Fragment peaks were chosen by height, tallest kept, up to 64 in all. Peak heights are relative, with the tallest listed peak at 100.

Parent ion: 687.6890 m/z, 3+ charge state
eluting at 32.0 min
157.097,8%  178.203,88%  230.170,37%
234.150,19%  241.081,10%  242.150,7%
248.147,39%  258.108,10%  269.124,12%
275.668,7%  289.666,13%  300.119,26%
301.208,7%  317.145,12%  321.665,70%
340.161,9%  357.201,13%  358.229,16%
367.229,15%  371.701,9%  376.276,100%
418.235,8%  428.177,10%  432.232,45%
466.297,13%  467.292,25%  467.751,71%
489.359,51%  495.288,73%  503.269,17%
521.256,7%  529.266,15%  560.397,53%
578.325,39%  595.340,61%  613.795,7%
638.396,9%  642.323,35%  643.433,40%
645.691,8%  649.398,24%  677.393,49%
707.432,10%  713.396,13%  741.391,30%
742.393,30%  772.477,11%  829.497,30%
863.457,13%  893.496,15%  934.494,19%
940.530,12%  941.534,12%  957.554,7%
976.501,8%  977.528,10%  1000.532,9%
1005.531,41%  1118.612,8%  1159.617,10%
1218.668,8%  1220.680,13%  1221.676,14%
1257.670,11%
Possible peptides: {"[+229.1629]-AGHM[+15.9949]VPSDQGEM[+15.9949]ALK[+229.1629]": "almost certain"}
Calculated monoisotopic mass: 2060.0436 Da
Precursor mass error: +0.7 ppm
Share of listed intensity explained: 53%
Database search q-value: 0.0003
Source protein: Retinoid-inducible serine carboxypeptidase (Scpep1, Q920A5)
Residues: 429-443
Species: Mus musculus
Fragment annotation: 376.28 y1, 489.36 y2, 560.40 y3, 707.43 y4, 893.50 y6, 301.21 b1, 358.23 b2, 495.29 b3, 248.15 b3 2+, 642.32 b4, 321.67 b4 2+, 741.39 b5, 643.43 y4-CH4SO, 772.48 y5-CH4SO, 829.50 y6-CH4SO, 957.55 y7-CH4SO, 1159.62 y9-CH4SO, 578.33 b4-CH4SO, 677.39 b5-CH4SO, 976.50 b8-CH4SO, 467.29 a3, 713.40 a5, 300.12 PSD internal, 428.18 PSDQ internal, 230.17 tag ion

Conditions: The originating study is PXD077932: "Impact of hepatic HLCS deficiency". In terms of species, the sample is from Mus musculus. The sample: run type: fraction series; material: liver; genotype: Hlcs floxed; time: 24 h fasted; tmt mix: eGFP-injected control and iCre-injected Hlcs liver knockout; fraction: 16. The protein sample was treated with trypsin for digestion. These are HCD spectra acquired on Orbitrap Fusion Lumos.